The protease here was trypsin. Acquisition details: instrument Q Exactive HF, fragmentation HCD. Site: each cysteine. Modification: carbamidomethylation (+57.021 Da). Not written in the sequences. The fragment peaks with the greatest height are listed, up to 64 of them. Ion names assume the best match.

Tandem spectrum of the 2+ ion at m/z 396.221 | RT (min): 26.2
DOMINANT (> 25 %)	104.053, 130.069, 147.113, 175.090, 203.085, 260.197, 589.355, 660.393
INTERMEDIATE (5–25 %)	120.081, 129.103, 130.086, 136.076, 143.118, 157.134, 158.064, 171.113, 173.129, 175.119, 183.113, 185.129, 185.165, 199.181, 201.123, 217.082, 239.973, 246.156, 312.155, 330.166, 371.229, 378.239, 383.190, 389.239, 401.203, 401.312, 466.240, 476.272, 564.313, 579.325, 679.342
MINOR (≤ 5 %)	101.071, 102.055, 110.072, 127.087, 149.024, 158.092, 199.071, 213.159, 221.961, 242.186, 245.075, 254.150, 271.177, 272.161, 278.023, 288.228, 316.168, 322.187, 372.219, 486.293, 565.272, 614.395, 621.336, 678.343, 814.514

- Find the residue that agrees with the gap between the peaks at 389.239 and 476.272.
  It works out to 87.033, which fits serine (S) (residue mass 87.032).

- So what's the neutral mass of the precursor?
  Mass (neutral) 790.427 Da, computed as (m/z − 1.00728) × 2.

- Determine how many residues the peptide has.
  It has 7 residues.

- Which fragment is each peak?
  147.113: y1 | 260.197: y2 | 389.239: y3 | 476.272: y4 | 589.355: y5 | 660.393: y6 | 203.085: b2 | 316.168: b3 | 129.103: y1-H2O | 130.086: y1-NH3 | 242.186: y2-H2O | 371.229: y3-H2O | 322.187: y6-NH3++ | 175.090: a2 | 157.134: internal AL-CO | 173.129: internal LS-CO | 183.113: internal LS-H2O | 185.129: internal AL | 199.071: internal SE-H2O | 201.123: internal LS | 217.082: internal SE | 254.150: internal ALS-H2O | 272.161: internal ALS | 312.155: internal LSE-H2O | 330.166: internal LSE | 401.203: internal ALSE | 102.055: Imm-E | 104.053: Imm-M

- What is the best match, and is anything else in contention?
  MALSELK 0.99

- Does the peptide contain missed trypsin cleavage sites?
  No missed sites.

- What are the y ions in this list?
  y1, y2, y3, y4, y5 and y6.